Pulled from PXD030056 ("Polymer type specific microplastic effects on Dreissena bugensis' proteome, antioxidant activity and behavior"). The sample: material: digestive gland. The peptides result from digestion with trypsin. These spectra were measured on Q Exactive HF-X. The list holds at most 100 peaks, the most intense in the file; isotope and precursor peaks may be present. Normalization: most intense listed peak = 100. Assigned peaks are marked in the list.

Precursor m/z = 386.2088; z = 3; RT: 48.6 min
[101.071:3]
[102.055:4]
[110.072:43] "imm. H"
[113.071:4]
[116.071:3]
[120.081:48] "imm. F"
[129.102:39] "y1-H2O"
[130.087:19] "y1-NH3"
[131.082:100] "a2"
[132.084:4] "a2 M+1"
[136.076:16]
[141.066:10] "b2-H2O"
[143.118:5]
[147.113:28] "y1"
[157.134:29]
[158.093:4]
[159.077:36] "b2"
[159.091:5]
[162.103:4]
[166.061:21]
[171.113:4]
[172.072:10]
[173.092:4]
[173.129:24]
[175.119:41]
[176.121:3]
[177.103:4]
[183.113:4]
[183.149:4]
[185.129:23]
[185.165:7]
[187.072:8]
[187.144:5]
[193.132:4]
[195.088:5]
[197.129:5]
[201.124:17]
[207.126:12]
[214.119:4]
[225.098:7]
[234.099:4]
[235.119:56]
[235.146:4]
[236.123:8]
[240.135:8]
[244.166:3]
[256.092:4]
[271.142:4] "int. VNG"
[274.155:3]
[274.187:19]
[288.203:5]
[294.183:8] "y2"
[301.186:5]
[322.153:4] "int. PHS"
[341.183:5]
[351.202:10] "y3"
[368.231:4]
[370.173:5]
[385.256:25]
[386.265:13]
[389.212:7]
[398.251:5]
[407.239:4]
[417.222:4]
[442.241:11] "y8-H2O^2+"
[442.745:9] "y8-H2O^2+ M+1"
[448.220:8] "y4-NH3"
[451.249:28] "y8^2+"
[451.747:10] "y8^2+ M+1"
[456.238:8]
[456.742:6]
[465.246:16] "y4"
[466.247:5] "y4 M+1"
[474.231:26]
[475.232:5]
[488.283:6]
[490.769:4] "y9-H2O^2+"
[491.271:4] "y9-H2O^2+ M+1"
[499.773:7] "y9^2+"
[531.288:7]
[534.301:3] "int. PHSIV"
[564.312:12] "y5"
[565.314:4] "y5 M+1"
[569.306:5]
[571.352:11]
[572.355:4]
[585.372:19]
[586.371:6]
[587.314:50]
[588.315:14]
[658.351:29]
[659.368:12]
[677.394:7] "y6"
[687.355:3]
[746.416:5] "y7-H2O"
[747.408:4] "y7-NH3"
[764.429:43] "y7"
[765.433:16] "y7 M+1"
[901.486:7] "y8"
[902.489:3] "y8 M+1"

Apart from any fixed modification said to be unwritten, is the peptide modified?
Modifications to report: none.

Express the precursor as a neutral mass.
1155.605 Da; that is (m/z − 1.00728) times 3.

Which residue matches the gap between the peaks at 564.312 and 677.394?
The match is leucine or isoleucine (L/I): gap 113.082, residue mass 113.084.

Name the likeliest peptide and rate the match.
#1 SAPHSIVNGFK (confidence 0.99)

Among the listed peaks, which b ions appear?
b2.